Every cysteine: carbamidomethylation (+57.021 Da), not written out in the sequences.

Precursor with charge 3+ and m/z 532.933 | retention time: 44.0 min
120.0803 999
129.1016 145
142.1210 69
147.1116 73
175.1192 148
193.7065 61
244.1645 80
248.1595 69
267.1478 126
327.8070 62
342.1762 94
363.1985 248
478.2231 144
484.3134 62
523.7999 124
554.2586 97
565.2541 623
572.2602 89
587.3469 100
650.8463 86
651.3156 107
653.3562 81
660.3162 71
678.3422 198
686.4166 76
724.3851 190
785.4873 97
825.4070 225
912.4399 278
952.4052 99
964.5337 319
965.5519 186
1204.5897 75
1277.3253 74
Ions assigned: 120.08 (immonium F); 565.25 (y5); 912.44 (y8); 363.20 (y3); 825.41 (y7); 678.34 (y6); 175.12 (y1); 478.22 (y4); 554.26 (b5-H2O); 342.18 (internal INN); 572.26 (b5)
Rank 1: ETINNISFLSDSTR
ID confidence: 99%
Close rivals: none close
Elemental formula: C67H109N19O26
Share of listed intensity explained: 56%
Cleavages seen: 8 of 13
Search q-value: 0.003
Residues the ladder does not order: E1-N5, S12-T13

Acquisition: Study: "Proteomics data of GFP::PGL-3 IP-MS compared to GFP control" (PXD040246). In terms of species, the sample is from Caenorhabditis elegans. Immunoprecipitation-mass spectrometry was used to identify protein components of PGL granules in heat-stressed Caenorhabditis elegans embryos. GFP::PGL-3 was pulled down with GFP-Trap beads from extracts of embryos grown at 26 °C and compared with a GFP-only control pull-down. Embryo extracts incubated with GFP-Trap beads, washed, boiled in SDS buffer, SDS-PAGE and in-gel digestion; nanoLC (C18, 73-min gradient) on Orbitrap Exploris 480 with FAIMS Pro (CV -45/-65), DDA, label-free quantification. Experimental condition: material: embryos; treatment: heat stress (26 °C); extract: GFP-Trap immunoprecipitation. Peptides were produced with trypsin as the protease. Run on Orbitrap Exploris 480, fragmented with HCD.